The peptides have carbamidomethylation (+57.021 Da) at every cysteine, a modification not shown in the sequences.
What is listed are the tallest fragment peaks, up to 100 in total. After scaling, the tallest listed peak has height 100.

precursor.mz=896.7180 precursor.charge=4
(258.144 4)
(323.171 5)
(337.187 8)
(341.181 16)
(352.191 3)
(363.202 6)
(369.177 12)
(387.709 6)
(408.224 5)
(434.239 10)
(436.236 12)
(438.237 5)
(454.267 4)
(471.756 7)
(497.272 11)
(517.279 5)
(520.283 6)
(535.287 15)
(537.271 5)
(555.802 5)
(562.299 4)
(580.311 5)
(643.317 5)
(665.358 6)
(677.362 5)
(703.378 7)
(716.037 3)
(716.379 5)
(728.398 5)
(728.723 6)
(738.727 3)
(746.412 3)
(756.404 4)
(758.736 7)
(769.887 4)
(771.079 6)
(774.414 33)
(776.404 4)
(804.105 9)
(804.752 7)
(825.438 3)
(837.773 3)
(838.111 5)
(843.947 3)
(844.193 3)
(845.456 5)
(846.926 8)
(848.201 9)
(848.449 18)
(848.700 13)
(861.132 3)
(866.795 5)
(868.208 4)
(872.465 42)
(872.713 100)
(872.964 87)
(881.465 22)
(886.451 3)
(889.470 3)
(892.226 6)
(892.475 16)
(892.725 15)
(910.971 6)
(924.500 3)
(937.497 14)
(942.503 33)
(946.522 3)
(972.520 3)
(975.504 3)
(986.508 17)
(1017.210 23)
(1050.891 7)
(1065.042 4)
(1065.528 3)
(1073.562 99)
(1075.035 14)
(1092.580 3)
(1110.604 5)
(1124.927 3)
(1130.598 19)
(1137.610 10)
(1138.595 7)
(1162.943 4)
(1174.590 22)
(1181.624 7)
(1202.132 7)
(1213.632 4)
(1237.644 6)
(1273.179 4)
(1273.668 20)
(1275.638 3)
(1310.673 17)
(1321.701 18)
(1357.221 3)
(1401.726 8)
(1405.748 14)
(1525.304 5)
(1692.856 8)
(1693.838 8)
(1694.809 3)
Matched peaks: 258.144 internal EK | 337.187 internal PPAA | 341.181 internal PAAT | 363.202 b4+ | 369.177 internal PAAE | 408.224 internal PAAPA | 434.239 b5+ | 438.237 internal PPAAT | 454.267 internal EKPV | 497.272 internal PAAEK | 517.279 b6-H2O+ | 535.287 b6+ | 537.271 y9++ | 643.317 y5+ | 703.378 b8+ | 716.037 y19+++ | 728.398 b23+++ | 756.404 b9-H2O+ | 758.736 y20+++ | 769.887 y13++ | 771.079 b24+++ | 774.414 b9+ | 804.105 b25+++ | 825.438 y22+++ | 837.773 b26+++ | 838.111 b26+++ M+1 | 846.926 y15++ | 848.201 y33++++ | 848.449 y33++++ M+1 | 848.700 y33++++ M+2 | 866.795 b27+++ | 872.465 y34++++ | 872.713 y34++++ M+1 | 872.964 y34++++ M+2 | 881.465 y24+++ | 889.470 y7+ | 892.226 p-H2O++++ | 892.475 p-NH3++++ | 892.725 p-NH3++++ M+1 | 910.971 y16++ | 924.500 b11-H2O+ | 937.497 y26+++ | 942.503 b11+ | 946.522 b20++ | 975.504 y17++ | 986.508 y8+ | 1017.210 y29+++ | 1050.891 y30+++ | 1065.042 y19-NH3++ | 1073.562 y9+ | 1092.580 b13-H2O+ | 1110.604 b13+ | 1130.598 y33+++ | 1137.610 y20++ | 1162.943 y34+++ | 1174.590 y10+ | 1181.624 b14+ | 1202.132 y21++ | 1237.644 y22++ | 1273.179 y23++ | 1273.668 y11+ | 1310.673 b15+ | 1321.701 y24++ | 1357.221 y25++ | 1401.726 y12+ | 1405.748 y26++ | 1525.304 y29++ | 1692.856 y15+
Putative peptide: PPPAATPAAPAPAAEKPVEKPGHQVTSPFVGTFYR (very strong)
Modifications: none
Molecular formula: C166H251N43O46
Theoretical neutral mass: 3582.8623 Da
Explained intensity: 85%
Cleavages seen: 25 of 34
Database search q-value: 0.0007
From protein: Biotin carboxyl carrier protein of acetyl-CoA carboxylase (accB, Q1D0B8)
Protein positions: 100-134
Taxon: Myxococcus xanthus
Termini: one end was not made by the enzyme

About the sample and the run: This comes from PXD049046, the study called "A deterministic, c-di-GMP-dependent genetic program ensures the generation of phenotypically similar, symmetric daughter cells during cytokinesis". Sample source (organism): Myxococcus xanthus. Sample conditions: material: cells; treatment: biotin 100 µM and cephalexin 35 µg/ml; time: 4 h; medium: 1% CTT liquid medium; extract: streptavidin enrichment of biotinylated proteins, on-bead tryptic digest. Digested with trypsin. Fragmentation: HCD; instrument: Orbitrap Exploris 480.